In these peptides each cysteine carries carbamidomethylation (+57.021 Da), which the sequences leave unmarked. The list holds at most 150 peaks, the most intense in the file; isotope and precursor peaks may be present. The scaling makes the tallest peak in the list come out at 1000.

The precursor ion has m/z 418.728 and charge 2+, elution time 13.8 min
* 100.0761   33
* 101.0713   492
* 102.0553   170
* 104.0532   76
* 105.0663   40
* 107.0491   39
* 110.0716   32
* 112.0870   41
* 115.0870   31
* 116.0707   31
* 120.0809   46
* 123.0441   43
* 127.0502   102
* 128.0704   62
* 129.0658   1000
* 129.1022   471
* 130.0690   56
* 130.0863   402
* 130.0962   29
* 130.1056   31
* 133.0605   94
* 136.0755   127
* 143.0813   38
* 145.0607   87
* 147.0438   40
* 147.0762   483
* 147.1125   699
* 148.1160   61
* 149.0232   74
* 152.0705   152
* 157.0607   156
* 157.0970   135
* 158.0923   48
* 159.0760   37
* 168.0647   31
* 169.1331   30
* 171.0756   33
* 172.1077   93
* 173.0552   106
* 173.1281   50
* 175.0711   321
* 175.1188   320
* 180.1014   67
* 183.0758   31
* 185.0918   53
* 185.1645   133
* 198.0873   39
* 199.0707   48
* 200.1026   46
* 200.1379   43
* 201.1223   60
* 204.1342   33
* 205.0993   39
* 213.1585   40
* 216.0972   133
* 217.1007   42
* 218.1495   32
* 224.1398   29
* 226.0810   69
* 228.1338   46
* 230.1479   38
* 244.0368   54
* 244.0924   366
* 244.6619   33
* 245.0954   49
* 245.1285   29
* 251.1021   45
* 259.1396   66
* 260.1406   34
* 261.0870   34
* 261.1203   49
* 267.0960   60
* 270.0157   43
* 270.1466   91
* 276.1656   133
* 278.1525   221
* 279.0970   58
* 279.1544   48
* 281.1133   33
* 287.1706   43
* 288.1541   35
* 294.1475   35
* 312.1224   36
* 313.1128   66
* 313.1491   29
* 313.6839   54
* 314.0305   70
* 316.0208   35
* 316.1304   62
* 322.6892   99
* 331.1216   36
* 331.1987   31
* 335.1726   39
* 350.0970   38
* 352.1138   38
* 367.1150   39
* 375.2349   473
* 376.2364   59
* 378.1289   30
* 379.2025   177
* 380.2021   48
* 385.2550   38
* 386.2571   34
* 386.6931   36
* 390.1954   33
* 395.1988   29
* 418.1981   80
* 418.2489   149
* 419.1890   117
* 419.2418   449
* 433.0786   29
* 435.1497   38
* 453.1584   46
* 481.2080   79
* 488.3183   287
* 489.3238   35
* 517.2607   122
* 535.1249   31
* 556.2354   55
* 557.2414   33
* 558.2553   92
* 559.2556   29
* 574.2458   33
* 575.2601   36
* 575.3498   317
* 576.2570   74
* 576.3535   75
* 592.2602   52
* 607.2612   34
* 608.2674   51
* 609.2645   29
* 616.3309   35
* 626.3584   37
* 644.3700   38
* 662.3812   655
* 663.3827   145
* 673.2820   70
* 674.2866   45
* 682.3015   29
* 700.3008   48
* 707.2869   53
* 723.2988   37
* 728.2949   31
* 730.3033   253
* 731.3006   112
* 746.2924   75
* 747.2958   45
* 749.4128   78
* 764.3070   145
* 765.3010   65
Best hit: SSSSIVTR [confident]
Molecular formula: C33H61N11O14 | Precursor neutral mass: 835.441 Da | Residues whose order the peaks leave open: none
Peak assignments:
imm. R-NH3: 112.0870
a2: 147.0762
b2-H2O: 157.0607
y1-NH3: 158.0923
b2: 175.0711
y1: 175.1188
b3-H2O: 244.0924
y4^2+: 244.6619
b3-H2O isotope: 245.0954
y2-NH3: 259.1396
internal-SSI-H2O: 270.1466
y2: 276.1656
internal-SSI: 288.1541
y6-H2O^2+: 322.6892
b4-H2O: 331.1216
y3: 375.2349
y3 isotope: 376.2364
y4: 488.3183
y4 isotope: 489.3238
y5: 575.3498
y5 isotope: 576.3535
y6-H2O: 644.3700
y6: 662.3812
y6 isotope: 663.3827
y7: 749.4128

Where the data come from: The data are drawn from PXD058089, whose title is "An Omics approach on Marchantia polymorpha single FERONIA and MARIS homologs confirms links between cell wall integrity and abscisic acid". The sample derives from Marchantia polymorpha. Digestion was done with trypsin. The measurements used Q Exactive Plus as the mass spectrometer and HCD for fragmentation.